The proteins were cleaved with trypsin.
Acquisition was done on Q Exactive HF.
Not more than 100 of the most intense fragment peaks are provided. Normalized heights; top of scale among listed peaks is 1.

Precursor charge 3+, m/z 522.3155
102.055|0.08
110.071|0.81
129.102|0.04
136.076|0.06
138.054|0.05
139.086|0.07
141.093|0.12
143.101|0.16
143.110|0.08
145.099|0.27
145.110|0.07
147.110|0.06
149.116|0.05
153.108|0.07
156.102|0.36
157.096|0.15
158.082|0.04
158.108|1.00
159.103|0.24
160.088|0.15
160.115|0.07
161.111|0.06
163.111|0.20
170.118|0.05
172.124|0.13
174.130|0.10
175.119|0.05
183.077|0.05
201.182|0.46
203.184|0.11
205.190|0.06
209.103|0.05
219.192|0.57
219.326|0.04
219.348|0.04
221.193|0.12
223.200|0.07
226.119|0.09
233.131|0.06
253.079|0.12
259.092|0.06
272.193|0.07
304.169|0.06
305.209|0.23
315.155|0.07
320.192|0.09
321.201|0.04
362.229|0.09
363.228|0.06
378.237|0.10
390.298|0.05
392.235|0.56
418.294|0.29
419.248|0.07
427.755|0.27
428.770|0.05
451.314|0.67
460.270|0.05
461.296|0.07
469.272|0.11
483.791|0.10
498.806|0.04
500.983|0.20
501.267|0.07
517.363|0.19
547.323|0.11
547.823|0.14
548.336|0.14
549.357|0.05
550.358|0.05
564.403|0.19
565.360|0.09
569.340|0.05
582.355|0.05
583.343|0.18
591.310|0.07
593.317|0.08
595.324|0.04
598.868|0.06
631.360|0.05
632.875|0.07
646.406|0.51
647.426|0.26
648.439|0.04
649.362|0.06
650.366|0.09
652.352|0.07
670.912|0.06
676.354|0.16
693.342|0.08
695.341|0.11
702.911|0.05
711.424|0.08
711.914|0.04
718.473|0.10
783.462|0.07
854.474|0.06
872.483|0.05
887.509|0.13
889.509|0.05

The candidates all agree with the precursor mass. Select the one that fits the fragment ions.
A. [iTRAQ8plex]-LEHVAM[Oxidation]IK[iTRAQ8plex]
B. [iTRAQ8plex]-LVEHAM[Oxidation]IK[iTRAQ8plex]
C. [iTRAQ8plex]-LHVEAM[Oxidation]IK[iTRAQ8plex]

B, namely [iTRAQ8plex]-LVEHAM[Oxidation]IK[iTRAQ8plex]. Count of matched b and y ions: 8 for A, 11 for B and 8 for C.

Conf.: 0.99
Peaks accounted for: {"451.314": "y1", "564.403": "y2", "711.424": "y3", "460.270": "y5 2+", "418.294": "b1", "517.363": "b2", "646.406": "b3", "783.462": "b4", "392.235": "b4 2+", "427.755": "b5 2+", "501.267": "b6 2+", "718.473": "y4-CH4SO", "390.298": "a1", "500.983": "p-CH4SO 3+", "102.055": "imm. E", "110.071": "imm. H", "305.209": "cleaved tag"}